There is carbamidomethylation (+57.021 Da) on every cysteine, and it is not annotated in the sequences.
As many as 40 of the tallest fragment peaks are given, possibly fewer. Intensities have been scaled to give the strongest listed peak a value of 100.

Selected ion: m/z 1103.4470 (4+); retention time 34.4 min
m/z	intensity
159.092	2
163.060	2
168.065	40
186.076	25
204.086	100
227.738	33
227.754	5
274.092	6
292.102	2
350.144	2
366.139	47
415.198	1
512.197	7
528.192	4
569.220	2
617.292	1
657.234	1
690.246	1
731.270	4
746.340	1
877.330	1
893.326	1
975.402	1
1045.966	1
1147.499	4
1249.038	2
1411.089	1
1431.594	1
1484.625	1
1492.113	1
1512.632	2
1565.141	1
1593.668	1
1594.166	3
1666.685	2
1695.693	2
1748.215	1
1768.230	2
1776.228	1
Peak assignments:
HexNAc oxonium 204.086
HexHexNAc oxonium 366.139
HexNAc-2H2O oxonium 168.065
HexNAc-H2O oxonium 186.076
NeuAc-H2O oxonium 274.092
Y1^2+ 1147.499
Hex2HexNAc oxonium 528.192
NeuAc oxonium 292.102
Y2^2+ 1249.038
W immonium 159.092
Y5^2+ 1492.113
Y0^2+ 1045.966
Y4^2+ 1411.089
b_3 415.198
y_8 975.402
HexHexNAcNeuAc oxonium 657.234
y_6 746.340
y_5 617.292
Plausible peptides:
1. LDWLGNCSGLNDESYGYK plus an N-glycan near 2320 Da; its composition is open [fairly confident, 90%]

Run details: Digestion was done with trypsin. Fragmentation = HCD.